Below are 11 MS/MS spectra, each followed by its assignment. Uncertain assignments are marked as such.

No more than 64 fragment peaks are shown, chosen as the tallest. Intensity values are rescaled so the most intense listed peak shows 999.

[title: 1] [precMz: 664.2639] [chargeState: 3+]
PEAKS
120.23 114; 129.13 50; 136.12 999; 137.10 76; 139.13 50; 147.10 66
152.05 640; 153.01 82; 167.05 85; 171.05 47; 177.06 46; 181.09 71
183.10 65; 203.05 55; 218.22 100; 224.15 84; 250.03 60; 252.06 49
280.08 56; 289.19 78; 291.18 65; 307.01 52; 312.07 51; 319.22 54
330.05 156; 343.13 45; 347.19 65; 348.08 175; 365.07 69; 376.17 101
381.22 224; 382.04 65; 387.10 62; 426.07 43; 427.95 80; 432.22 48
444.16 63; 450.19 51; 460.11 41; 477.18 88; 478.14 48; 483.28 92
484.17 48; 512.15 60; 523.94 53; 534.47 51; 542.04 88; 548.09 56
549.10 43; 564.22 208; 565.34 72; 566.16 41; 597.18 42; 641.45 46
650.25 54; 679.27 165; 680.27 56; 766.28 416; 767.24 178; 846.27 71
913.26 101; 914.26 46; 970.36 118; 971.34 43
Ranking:
- ESS[Phospho]PLYS[Phospho]PGFSDSTSAAK (confidence 75%)
- ES[Phospho]SPLYS[Phospho]PGFSDSTSAAK (confidence 20%)
Observed mass: 1989.770 Da
Ion assignments for the first candidate: 147.10 (y1+ +K), 218.22 (y2+ +A), 289.19 (y3+ +A), 376.17 (y4+ +S), 477.18 (y5+ +T), 564.22 (y6+ +S), 679.27 (y7+ +D), 766.28 (y8+ +S), 913.26 (y9+ +F), 970.36 (y10+ +G), 650.25 (y13-H3PO4++), 330.05 (b6-H3PO4++), 136.12 (imm. Y), 565.34 (y6+ 13C), 680.27 (y7+ 13C), 767.24 (y8+ 13C), 914.26 (y9+ 13C), 971.34 (y10+ 13C)

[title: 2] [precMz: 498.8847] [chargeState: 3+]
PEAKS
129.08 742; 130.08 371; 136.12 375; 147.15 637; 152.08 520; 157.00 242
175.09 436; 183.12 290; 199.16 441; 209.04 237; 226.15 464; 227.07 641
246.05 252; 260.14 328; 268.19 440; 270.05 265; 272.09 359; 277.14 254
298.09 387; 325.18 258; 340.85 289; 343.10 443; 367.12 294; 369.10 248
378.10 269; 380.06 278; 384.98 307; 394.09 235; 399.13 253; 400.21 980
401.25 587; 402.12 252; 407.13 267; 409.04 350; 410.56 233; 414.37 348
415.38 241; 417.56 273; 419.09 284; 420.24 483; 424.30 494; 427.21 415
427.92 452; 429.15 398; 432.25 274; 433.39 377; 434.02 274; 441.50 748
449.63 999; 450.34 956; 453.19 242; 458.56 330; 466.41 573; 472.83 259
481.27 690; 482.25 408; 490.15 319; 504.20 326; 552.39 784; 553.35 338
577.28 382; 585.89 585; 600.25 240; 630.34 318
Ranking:
- KPEASSFS[Phospho]T[Phospho]PRK (confidence 85%)
- anything else (confidence 15%)
Mass error: +0.4 ppm
Matched intensity: 12%
Bond coverage: 4 of 11
Observed mass: 1493.632 Da
Order not fixed by the main ion series: K1-P2, E3-S6, F7-T9, P10-R11
Ion assignments: 147.15 (y1+ +K), 400.21 (y3+ +PR), 226.15 (b2+ +KP), 600.25 (b6+), 209.04 (b2-NH3+), 466.41 (p-H3PO4+++)

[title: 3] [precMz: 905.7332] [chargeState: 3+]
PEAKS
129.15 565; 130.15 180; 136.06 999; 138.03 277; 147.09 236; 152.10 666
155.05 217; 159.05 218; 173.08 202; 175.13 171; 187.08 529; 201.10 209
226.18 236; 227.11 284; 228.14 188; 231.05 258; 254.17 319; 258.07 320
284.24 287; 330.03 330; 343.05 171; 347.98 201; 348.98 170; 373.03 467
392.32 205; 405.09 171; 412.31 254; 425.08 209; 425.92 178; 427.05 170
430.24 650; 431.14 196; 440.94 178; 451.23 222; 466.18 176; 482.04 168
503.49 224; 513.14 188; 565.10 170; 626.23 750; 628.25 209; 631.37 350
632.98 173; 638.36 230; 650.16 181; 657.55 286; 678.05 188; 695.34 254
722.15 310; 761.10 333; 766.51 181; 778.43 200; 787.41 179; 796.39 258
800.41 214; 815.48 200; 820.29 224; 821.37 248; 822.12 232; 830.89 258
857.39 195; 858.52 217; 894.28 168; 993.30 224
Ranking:
- GEAM[Oxidation]ATVVKPEES[Phospho]PAEVTS[Phospho]PVGPEK (confidence 85%)
- GEAM[Oxidation]AT[Phospho]VVKPEESPAEVTS[Phospho]PVGPEK (confidence 10%)
Mass error: -0.8 ppm
Matched intensity: 30%
Bond coverage: 10 of 24
Observed mass: 2714.178 Da
Order not fixed by the main ion series: G1-E2, A5-P10, E11-E16, T18-S19, P20-V21, P23-E24
Ion assignments for the first candidate: 147.09 (y1+ +K), 373.03 (y3+ +PE), 430.24 (y4+ +G), 626.23 (y6+ +PV), 894.28 (y8+ +TS[Phospho]), 993.30 (y9+ +V), 858.52 (y15++), 187.08 (b2+ +GE), 258.07 (b3+ +A), 405.09 (b4+ +M[Oxidation]), 129.15 (y1-H2O+), 695.34 (y7-H3PO4+), 796.39 (y8-H3PO4+), 159.05 (a2+), 431.14 (y4+ 13C)

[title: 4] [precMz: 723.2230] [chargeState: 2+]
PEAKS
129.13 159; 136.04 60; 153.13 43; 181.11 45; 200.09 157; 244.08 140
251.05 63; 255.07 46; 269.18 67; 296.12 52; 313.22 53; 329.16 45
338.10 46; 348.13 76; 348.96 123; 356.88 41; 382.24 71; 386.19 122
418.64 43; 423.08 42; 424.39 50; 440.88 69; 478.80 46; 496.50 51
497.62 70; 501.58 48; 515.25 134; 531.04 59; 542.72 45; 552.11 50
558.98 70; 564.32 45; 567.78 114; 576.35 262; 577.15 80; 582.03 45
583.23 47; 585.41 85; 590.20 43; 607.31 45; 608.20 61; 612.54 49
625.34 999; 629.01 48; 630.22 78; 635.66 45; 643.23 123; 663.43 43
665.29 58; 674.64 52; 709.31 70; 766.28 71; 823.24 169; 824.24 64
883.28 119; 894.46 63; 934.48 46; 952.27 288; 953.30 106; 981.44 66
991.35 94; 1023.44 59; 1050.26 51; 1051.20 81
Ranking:
- KAS[Phospho]S[Phospho]S[Phospho]DDEGGPR (confidence 99%)
Mass error: +0.3 ppm
Matched intensity: 14%
Bond coverage: 5 of 11
Observed mass: 1444.431 Da
Order not fixed by the main ion series: K1-A2, S3-D6, G10-R12
Ion assignments: 329.16 (y3+ +GPR), 386.19 (y4+ +G), 515.25 (y5+ +E), 630.22 (y6+ +D), 200.09 (b2+ +KA), 255.07 (y2-NH3+), 981.44 (y9-H3PO4+), 269.18 (b3-H3PO4+), 348.96 (b3-H2O+)

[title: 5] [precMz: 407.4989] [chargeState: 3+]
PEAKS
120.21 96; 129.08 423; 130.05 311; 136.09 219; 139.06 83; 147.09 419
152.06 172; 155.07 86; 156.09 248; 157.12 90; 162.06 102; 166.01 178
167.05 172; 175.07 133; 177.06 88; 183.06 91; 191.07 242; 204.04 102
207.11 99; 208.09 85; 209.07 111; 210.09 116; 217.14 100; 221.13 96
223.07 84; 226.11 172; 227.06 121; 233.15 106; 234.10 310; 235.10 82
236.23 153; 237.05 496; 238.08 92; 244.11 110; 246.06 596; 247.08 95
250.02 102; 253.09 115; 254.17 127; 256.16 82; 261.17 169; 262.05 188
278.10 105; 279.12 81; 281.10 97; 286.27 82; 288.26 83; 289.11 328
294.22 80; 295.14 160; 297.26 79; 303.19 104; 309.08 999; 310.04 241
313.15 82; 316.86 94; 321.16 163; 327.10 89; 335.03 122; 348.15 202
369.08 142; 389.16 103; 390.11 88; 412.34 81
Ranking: no peptide assigned
Observed mass: 1219.475 Da

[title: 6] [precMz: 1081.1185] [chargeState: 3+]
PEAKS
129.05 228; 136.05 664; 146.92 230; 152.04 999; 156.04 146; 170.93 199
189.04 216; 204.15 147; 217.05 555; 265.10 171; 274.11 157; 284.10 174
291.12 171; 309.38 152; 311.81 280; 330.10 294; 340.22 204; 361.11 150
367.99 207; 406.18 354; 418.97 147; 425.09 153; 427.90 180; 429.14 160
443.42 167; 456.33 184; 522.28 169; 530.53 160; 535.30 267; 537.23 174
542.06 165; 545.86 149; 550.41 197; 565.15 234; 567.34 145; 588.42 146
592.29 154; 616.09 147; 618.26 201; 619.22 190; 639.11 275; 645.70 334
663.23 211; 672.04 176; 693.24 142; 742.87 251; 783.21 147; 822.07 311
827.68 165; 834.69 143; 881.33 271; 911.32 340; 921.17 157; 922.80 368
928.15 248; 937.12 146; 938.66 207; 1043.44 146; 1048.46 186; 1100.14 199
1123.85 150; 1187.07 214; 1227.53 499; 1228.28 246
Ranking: unassigned
Observed mass: 3240.334 Da

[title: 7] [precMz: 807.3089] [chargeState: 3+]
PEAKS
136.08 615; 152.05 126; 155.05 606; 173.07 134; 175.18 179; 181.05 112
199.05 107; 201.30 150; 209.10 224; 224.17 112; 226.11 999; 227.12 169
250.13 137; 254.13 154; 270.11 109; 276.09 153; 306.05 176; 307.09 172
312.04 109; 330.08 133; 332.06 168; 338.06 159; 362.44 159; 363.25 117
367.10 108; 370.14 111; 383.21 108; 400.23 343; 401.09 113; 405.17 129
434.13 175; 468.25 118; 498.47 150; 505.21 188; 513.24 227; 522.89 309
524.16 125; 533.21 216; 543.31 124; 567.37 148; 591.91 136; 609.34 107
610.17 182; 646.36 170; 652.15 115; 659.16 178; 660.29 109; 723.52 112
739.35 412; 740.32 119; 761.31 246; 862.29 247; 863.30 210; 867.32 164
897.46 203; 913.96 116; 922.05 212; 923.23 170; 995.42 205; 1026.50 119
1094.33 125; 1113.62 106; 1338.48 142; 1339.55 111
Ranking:
- SLHGEFS[Phospho]AS[Phospho]DSS[Phospho]LTDIQETR (confidence 30%)
- SLHGEFS[Phospho]ASDS[Phospho]S[Phospho]LTDIQETR (confidence 25%)
- SLHGEFSAS[Phospho]DS[Phospho]S[Phospho]LTDIQETR (confidence 20%)
- SLHGEFS[Phospho]AS[Phospho]DS[Phospho]SLTDIQETR (confidence 15%)
Observed mass: 2418.905 Da
Ion assignments for the first candidate: 175.18 (y1+ +R), 276.09 (y2+ +T), 405.17 (y3+ +E), 533.21 (y4+ +Q), 646.36 (y5+ +I), 761.31 (y6+ +D), 862.29 (y7+ +T), 338.06 (b3+ +SLH), 524.16 (b5+ +GE), 723.52 (b12++), 522.89 (y9-H3PO4++), 173.07 (a2+)

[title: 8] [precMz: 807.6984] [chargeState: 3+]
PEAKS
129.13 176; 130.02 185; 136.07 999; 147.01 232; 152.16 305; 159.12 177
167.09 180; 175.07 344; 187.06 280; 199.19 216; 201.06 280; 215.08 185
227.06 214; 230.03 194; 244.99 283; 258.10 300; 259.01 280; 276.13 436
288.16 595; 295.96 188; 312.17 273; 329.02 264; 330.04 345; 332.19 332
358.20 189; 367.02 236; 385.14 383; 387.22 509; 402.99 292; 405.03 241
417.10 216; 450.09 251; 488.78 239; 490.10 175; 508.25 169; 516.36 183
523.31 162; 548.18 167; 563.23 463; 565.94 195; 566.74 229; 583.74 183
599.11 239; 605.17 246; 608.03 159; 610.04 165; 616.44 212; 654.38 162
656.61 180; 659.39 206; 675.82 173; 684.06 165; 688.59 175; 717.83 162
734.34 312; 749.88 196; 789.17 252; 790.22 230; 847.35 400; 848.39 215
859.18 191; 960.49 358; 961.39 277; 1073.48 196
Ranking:
- EEIS[Phospho]DHENNVTILLEDSDLR (confidence 90%)
- EEISDHENNVT[Phospho]ILLEDSDLR (confidence 5%)
Mass error: -0.4 ppm
Matched intensity: 21%
Bond coverage: 8 of 19
Observed mass: 2420.073 Da
Order not fixed by the main ion series: E1-T11, S17-D18
Ion assignments for the first candidate: 175.07 (y1+ +R), 288.16 (y2+ +L), 490.10 (y4+ +SD), 605.17 (y5+ +D), 734.34 (y6+ +E), 847.35 (y7+ +L), 960.49 (y8+ +L), 1073.48 (y9+ +I), 385.14 (y3-H2O+), 848.39 (y7+ 13C), 961.39 (y8+ 13C)

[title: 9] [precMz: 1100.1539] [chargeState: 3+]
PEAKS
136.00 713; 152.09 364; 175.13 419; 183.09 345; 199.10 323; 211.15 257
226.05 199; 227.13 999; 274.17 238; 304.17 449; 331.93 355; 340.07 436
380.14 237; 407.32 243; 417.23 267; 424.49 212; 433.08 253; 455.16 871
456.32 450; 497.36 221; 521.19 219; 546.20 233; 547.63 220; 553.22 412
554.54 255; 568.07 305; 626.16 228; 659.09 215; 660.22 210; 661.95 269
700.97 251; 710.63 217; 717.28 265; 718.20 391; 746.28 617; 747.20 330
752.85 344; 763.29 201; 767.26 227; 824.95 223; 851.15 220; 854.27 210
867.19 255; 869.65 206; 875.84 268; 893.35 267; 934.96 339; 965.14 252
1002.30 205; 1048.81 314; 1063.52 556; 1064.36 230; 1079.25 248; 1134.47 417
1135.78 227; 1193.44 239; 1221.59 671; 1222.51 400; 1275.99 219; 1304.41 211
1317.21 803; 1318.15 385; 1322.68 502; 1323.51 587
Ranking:
- LPELDPRGS[Phospho]DEENLDSETSASTESLLEER (confidence 85%)
- LPELDPRGSDEENLDS[Phospho]ETSASTESLLEER (confidence 10%)
Mass error: -0.3 ppm
Matched intensity: 33%
Bond coverage: 11 of 28
Observed mass: 3297.440 Da
Order not fixed by the main ion series: L1-P2, L4-E17, S21-E23, S24-L25
Ion assignments for the first candidate: 175.13 (y1+ +R), 304.17 (y2+ +E), 433.08 (y3+ +E), 546.20 (y4+ +L), 746.28 (y6+ +SL), 1063.52 (y9+ +STE), 1134.47 (y10+ +A), 1221.59 (y11+ +S), 1322.68 (y12+ +T), 661.95 (y12++), 211.15 (b2+ +LP), 340.07 (b3+ +E), 183.09 (a2+), 1317.21 (y24-H3PO4++ or y23++), 747.20 (y6+ 13C), 1064.36 (y9+ 13C), 1222.51 (y11+ 13C)

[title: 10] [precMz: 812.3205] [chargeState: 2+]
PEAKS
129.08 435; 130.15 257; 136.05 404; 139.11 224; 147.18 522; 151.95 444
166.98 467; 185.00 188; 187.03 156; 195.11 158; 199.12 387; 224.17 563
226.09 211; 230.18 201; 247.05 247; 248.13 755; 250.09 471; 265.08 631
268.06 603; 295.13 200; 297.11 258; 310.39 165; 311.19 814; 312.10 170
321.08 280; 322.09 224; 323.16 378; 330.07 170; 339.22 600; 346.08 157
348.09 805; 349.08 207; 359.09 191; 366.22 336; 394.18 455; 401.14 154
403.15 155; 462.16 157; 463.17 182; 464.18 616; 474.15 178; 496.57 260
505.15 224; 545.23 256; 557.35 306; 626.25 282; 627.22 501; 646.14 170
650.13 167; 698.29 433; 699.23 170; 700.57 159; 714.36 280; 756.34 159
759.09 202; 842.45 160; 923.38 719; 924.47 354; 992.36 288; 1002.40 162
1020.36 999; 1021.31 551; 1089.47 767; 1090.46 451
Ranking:
- S[Phospho]PTAPS[Phospho]PQAYSETK (confidence 90%)
- SPT[Phospho]APS[Phospho]PQAYSETK (confidence 5%)
Mass error: -0.1 ppm
Matched intensity: 48%
Bond coverage: 9 of 13
Observed mass: 1622.626 Da
Order not fixed by the main ion series: S1-P2, A4-P5, P7-Q8, S11-E12
Ion assignments for the first candidate: 147.18 (y1+ +K), 248.13 (y2+ +T), 464.18 (y4+ +SE), 627.22 (y5+ +Y), 698.29 (y6+ +A), 923.38 (y8+ +PQ), 462.16 (y8++), 1090.46 (y9+ +S[Phospho]), 265.08 (b2+ +S[Phospho]P), 366.22 (b3+ +T), 129.08 (y1-H2O+), 230.18 (y2-H2O+), 359.09 (y3-H2O+), 992.36 (y9-H3PO4+), 1089.47 (y10-H3PO4+), 166.98 (b2-H3PO4+), 247.05 (b2-H2O+), 268.06 (b3-H3PO4+), 348.09 (b3-H2O+), 339.22 (b4-H3PO4+), 136.05 (imm. Y), 699.23 (y6+ 13C), 924.47 (y8+ 13C)

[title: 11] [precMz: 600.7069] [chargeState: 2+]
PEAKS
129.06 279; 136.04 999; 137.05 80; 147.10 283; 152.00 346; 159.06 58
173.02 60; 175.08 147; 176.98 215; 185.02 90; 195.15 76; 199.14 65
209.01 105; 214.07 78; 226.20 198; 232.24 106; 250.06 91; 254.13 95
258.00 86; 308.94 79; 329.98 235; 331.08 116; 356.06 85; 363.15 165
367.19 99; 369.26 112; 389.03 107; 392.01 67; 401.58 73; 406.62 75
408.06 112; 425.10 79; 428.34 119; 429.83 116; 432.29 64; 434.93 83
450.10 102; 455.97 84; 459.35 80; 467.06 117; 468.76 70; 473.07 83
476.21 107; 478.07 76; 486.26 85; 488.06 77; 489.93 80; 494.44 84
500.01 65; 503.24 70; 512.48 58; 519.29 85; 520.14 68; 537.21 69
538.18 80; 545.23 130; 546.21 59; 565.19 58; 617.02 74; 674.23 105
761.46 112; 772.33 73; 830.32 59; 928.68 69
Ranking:
- SSS[Phospho]SES[Phospho]LSEK (confidence 70%)
- SSSS[Phospho]ES[Phospho]LSEK (confidence 15%)
- anything else (confidence 15%)
Observed mass: 1199.399 Da
Ion assignments for the first candidate: 363.15 (y3+ +SEK), 476.21 (y4+ +L), 772.33 (y6+ +ES[Phospho]), 175.08 (b2+ +SS), 129.06 (y1-H2O+), 545.23 (y5-H3PO4+), 674.23 (y6-H3PO4+), 761.46 (y7-H3PO4+), 147.10 (y1+ or a2+), 546.21 (y5-H3PO4+ 13C)

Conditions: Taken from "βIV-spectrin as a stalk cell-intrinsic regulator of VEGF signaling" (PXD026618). The sample was taken from Mus musculus. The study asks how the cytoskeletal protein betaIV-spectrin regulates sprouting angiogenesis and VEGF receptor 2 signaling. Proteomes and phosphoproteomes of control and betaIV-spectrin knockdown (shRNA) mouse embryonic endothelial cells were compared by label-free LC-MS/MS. Note that the instrument was Orbitrap Fusion Lumos. MS2 resolution: low (0.5 m/z tolerance).